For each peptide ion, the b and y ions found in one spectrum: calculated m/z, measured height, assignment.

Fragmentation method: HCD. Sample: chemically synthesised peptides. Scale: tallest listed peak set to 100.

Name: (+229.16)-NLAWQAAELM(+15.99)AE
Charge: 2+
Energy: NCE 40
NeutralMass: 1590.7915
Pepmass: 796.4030
M/Z;Height;Ion
148.060;6;y1
219.098;4;y2
344.213;17;b1
366.133;8;y3
457.297;18;b2
528.334;100;b3
714.414;37;b4
842.472;38;b5
913.509;22;b6
984.546;14;b7
1113.589;16;b8

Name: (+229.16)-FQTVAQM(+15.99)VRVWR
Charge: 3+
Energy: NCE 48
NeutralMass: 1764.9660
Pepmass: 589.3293
M/Z;Height;Ion
175.119;100;y1
308.688;3;y4++
358.222;16;y5++
361.198;22;y2
377.239;69;b1
460.267;21;y3
505.297;66;b2
606.345;62;b3
616.368;1;y4
705.413;22;b4
715.436;2;y5
776.450;14;b5
904.509;3;b6

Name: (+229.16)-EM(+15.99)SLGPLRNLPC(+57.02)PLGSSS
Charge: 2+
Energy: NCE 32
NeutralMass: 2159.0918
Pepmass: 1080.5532
M/Z;Height;Ion
193.082;5;y2
359.213;84;b1
450.219;3;y5
506.248;15;b2
547.272;100;y6
593.280;16;b3
622.337;6;b9++
678.879;13;b10++
706.364;24;b4
707.303;7;y7
727.405;5;b11++
763.386;17;b5
804.356;63;y8
807.421;28;b12++
855.947;5;b13++
912.489;35;b14++
917.440;10;y9
941.000;19;b15++
973.523;5;b7
984.516;24;b16++
1028.032;24;b17++
1187.584;7;y11
1356.751;13;b10
1397.721;10;y13
1454.742;17;y14
1567.826;5;y15
1613.834;5;b12
1654.858;5;y16

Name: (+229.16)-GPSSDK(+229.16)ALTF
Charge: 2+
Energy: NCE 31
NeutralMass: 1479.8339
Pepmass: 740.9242
M/Z;Height;Ion
267.134;3;y2
287.192;21;b1
471.276;4;b3
515.800;17;b6++
551.319;50;b7++
558.308;5;b4
597.832;3;y9++
607.861;100;b8++
658.385;73;b9++
673.335;69;b5
808.513;51;y5
923.540;5;y6
1010.572;4;y7
1030.593;3;b6
1097.604;4;y8
1101.630;2;b7
1194.657;20;y9

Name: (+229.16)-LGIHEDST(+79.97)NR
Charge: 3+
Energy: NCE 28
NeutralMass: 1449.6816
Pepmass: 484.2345
M/Z;Height;Ion
175.119;23;y1
289.162;35;y2
325.713;73;b4++
343.254;2;b1
390.234;47;b5++
400.276;20;b2
447.748;78;b6++
469.672;5;y7++
470.176;4;y3
491.264;10;b7++
513.360;100;b3
650.419;7;b4
672.235;7;y5
801.277;8;y6

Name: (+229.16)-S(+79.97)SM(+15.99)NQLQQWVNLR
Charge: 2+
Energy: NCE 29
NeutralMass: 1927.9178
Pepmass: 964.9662
M/Z;Height;Ion
175.119;75;y1
288.203;28;y2
397.169;100;b1
402.246;85;y3
501.314;51;y4
631.236;19;b3
687.394;54;y5
745.279;18;b4
815.452;60;y6
873.338;25;b5
943.511;71;y7
986.422;19;b6
1056.595;47;y8
1184.653;22;y9
1242.539;12;b8
1298.696;13;y10

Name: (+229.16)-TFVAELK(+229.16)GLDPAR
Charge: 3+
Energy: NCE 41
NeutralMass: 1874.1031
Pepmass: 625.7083
M/Z;Height;Ion
175.119;46;y1
246.156;1;y2
331.218;9;b1
343.209;100;y3
478.286;9;b2
549.845;1;y8++
577.355;8;b3
624.392;3;b7++
628.341;2;y6
648.392;6;b4
652.903;5;b8++
699.419;2;y11++
709.445;2;b9++
766.958;17;b10++
772.954;1;y12++
777.434;8;b5
890.518;3;b6

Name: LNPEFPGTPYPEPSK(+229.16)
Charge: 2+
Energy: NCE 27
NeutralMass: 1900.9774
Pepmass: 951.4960
M/Z;Height;Ion
228.134;22;b2
325.187;4;b3
376.276;11;y1
454.230;25;b4
463.308;2;y2
523.790;14;y7++
560.361;62;y3
574.313;8;y8++
601.298;38;b5
651.351;80;y10++
689.403;5;y4
698.351;2;b6
724.885;41;y11++
786.456;86;y5
837.932;52;y13++
856.420;19;b8
894.954;2;y14++
949.519;8;y6
1046.572;100;y7
1116.536;2;b10
1147.620;7;y8
1204.641;8;y9
1301.694;79;y10
1448.762;4;y11

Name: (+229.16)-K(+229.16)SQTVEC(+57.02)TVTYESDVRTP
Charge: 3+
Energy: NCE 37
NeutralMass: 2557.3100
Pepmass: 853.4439
M/Z;Height;Ion
116.071;4;y1
217.118;5;y2
294.218;4;b1++
337.734;4;b2++
373.219;6;y3
401.763;22;b3++
452.287;49;b4++
472.288;100;y4
501.821;34;b5++
566.342;57;b6++
587.315;4;y5
587.428;9;b1
646.358;45;b7++
674.347;16;y6
674.460;2;b2
696.881;42;b8++
746.416;17;b9++
796.940;14;b10++
802.519;6;b3
803.389;15;y7
903.566;7;b4
942.992;3;b12++
966.453;18;y8
1002.635;6;b5
1044.022;6;b14++
1067.500;28;y9
1131.677;8;b6
1166.569;12;y10
1267.616;8;y11
1291.708;2;b7
1427.647;4;y12
1556.690;4;y13

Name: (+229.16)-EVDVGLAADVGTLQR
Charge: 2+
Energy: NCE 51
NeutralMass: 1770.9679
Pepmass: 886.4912
M/Z;Height;Ion
175.119;56;y1
303.178;7;y2
359.213;83;b1
416.262;5;y3
458.281;19;b2
517.309;2;y4
573.308;100;b3
672.377;13;b4
673.399;16;y6
729.398;56;b5
842.482;10;b6
913.519;3;b7
1099.583;2;b9

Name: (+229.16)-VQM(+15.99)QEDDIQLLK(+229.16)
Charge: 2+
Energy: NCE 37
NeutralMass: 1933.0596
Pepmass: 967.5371
M/Z;Height;Ion
329.239;72;b1
376.276;100;y1
457.297;58;b2
489.360;56;y2
602.444;41;y3
604.333;7;b3
730.502;35;y4
732.391;4;b4
843.586;49;y5
861.434;4;b5
958.613;29;y6
976.461;8;b6
1073.640;16;y7
1091.488;20;b7
1202.683;12;y8
1204.572;7;b8
1330.742;8;y9
1332.630;10;b9
1445.714;5;b10
1477.777;2;y10
1558.798;3;b11
1605.836;2;y11